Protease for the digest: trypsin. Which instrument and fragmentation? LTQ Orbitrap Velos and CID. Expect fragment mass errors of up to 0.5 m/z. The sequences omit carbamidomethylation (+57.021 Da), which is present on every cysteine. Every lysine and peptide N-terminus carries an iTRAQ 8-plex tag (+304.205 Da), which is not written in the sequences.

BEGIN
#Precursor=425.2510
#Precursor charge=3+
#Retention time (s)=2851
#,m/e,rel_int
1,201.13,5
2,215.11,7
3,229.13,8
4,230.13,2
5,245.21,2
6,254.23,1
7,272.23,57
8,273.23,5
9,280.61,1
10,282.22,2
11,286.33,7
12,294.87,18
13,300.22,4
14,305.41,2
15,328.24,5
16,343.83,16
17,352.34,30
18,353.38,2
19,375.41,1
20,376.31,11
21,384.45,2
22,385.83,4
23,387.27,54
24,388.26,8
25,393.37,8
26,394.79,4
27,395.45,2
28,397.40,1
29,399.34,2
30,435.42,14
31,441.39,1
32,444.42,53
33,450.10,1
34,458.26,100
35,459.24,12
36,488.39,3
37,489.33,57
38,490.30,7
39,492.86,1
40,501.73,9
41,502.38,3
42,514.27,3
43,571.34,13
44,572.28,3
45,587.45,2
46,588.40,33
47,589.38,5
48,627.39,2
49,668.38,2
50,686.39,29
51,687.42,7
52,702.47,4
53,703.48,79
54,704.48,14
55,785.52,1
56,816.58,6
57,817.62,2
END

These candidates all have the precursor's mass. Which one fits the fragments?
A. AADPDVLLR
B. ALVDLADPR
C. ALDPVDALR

B, peptide ALVDLADPR. Ion types: b and y; matched: 3 for A, 16 for B and 5 for C.

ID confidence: very high
Peak labels:
272.23: y2
286.33: y5^2
294.87: b3^2
343.83: y6^2
352.34: b4^2
376.31: b1
387.27: y3
388.26: y3 M+1
393.37: y7^2
435.42: b6-18^2
444.42: b6^2
458.26: y4
459.24: y4 M+1
489.33: b2
490.30: b2 M+1
501.73: b7^2
571.34: y5
572.28: y5 M+1
588.40: b3
589.38: b3 M+1
686.39: y6
687.42: y6 M+1
703.48: b4
704.48: b4 M+1
816.58: b5
817.62: b5 M+1